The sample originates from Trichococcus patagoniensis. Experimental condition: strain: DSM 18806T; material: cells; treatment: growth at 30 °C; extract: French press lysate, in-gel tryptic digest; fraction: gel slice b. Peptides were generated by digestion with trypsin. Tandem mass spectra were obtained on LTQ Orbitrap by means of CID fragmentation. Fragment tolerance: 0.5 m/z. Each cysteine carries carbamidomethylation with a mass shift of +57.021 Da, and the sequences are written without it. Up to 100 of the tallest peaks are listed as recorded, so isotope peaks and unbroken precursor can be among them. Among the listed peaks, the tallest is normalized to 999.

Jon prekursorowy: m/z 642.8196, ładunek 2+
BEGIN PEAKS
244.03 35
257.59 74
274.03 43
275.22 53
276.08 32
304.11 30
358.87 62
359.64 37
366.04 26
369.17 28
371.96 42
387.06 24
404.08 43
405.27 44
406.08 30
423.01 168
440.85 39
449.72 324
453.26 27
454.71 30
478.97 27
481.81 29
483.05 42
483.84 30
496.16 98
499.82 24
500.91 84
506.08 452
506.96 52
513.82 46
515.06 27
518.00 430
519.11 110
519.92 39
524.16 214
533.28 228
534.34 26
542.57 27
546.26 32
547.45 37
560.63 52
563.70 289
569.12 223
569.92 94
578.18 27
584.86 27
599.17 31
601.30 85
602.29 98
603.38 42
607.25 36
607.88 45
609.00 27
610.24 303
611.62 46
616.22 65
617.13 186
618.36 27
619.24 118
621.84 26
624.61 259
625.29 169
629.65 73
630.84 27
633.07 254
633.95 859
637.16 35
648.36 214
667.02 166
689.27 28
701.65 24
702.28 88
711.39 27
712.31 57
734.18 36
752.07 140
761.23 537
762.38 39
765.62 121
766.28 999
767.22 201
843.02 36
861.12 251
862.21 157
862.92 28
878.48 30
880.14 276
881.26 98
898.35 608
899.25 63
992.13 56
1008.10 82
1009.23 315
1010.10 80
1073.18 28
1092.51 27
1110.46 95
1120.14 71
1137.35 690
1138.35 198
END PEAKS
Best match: ASDIHLDQTER
Reliability: near certain, 99%
Lower-ranked matches: n/a
Modified residues: none
Precursor mass error: +10.9 ppm
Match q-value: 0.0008
Protein match: Type IV pilus assembly protein PilB (C8U37_102104, A0A2T5IQA5)
Position in protein: 175-185
Protein's organism: Trichococcus patagoniensis
Precursor neutral mass: 1283.625 Da
Order taken from the database: A1-S2
Fragment assignments:
mz,ion
304.11,y2 +ER
405.27,y3 +T
533.28,y4 +Q
648.36,y5 +D
761.23,y6 +L
898.35,y7 +H
449.72,y7²⁺
563.70,y9²⁺ +DI
274.03,b3 +ASD
524.16,b5 +IH
637.16,b6 +L
1110.46,b10
369.17,b4-H2O
619.24,b6-H2O
734.18,b7-H2O
1092.51,b10-H2O
496.16,a5
506.08,y8²⁺ or b5-H2O
633.95,p-H2O²⁺
534.34,y4 M+1
762.38,y6 M+1
899.25,y7 M+1